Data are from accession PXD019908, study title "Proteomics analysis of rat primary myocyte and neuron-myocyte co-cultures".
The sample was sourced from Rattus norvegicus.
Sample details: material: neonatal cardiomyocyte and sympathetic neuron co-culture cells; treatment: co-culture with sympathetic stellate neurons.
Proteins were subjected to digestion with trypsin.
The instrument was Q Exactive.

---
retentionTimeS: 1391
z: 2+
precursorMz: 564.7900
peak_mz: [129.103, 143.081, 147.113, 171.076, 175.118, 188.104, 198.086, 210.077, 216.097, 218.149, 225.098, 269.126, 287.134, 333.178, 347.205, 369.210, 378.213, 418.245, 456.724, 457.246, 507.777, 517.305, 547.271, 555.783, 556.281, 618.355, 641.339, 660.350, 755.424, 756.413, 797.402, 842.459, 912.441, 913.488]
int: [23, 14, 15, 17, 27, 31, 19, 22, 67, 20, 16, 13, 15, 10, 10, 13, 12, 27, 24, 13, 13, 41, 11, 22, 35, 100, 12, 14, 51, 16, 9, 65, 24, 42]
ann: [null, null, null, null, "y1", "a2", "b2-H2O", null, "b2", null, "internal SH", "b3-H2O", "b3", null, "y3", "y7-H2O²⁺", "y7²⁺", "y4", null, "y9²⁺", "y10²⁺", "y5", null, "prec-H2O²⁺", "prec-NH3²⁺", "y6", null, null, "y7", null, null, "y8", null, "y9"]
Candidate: NTASHTVATAR
Chance of being right: 99%
Modified residues: none
Chemical formula: C45H77N17O17
Mass error: -2.6 ppm
Backbone bonds with an ion: 9 of 10
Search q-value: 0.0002
Species: Rattus norvegicus
Observed mass: 1127.565 Da